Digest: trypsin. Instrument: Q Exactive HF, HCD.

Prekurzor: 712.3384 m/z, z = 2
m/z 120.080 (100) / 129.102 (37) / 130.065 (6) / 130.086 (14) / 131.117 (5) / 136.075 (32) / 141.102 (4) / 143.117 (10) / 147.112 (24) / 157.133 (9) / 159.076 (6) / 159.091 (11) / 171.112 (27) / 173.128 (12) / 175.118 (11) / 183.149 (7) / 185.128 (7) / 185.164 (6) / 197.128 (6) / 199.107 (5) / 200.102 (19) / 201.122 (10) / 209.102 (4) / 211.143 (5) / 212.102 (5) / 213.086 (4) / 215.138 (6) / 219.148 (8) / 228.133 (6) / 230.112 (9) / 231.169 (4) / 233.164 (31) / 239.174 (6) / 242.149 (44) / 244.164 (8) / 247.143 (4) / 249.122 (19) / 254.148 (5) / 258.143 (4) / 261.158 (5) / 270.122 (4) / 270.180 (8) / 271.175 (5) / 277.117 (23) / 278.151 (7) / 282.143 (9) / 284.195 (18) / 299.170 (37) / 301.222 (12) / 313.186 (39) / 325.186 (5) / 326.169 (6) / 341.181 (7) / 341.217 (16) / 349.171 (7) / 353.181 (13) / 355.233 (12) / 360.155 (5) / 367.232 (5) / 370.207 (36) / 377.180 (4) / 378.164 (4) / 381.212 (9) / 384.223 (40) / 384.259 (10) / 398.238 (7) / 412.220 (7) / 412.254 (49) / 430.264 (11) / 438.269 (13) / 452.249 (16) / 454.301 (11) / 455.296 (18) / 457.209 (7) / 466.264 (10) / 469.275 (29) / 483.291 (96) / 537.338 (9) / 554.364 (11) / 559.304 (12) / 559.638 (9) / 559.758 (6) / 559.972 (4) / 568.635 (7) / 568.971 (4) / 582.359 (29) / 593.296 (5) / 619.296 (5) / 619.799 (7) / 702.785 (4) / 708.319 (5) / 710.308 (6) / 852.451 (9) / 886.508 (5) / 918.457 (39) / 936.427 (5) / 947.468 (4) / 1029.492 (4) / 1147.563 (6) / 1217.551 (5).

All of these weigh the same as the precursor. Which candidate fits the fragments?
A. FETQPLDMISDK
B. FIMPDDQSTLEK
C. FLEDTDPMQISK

Answer: A (FETQPLDMISDK). Looking at matched b and y ions, we get 8 for A, 2 for B and 2 for C.

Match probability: 0.99
What each peak is:
120.080 immonium F
129.102 y1-18
130.086 y1-17
147.112 y1
249.122 a2
277.117 b2
349.171 y3
360.155 b3-18
378.164 b3
593.296 y5
708.319 y6
918.457 y8
1029.492 y9-17
1147.563 y10